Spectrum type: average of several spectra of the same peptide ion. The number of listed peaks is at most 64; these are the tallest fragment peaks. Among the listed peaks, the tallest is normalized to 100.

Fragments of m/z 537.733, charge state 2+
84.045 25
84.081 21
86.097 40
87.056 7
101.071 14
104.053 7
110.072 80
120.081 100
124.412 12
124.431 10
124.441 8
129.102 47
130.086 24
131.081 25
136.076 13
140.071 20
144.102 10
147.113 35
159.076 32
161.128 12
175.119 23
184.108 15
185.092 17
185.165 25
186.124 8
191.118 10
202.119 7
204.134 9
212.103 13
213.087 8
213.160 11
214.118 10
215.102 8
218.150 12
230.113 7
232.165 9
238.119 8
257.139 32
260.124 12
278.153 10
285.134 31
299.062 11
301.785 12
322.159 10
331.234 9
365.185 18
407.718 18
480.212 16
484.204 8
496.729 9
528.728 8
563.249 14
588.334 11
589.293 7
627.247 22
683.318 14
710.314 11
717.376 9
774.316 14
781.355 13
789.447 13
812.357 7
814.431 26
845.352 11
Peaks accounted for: {"immonium Q-NH3": 84.05, "immonium K-NH3": 84.08, "a1": 101.07, "immonium M": 104.05, "immonium F": 120.08, "y1-H2O": 129.10, "y1-NH3": 130.09, "y1": 147.11, "a2": 202.12, "b2-H2O": 212.10, "b2-NH3": 213.09, "b2": 230.11, "y2": 278.15, "y3": 365.19, "y4": 480.21, "p-H2O++": 528.73, "y5-CH4SO": 563.25, "y5": 627.25, "y6-CH4SO": 710.31, "y6": 774.32, "y7-CH4SO": 781.36, "y7": 845.35}
Assignment: QTAFM[+15.9949]DSMK
Posterior probability: 99%
Formula: C44H71N11O16S2
Calculated monoisotopic mass: 1073.4522 Da
Intensity explained: 40%
Species: Escherichia coli

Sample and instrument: Species of origin: Escherichia coli. These are HCD spectra.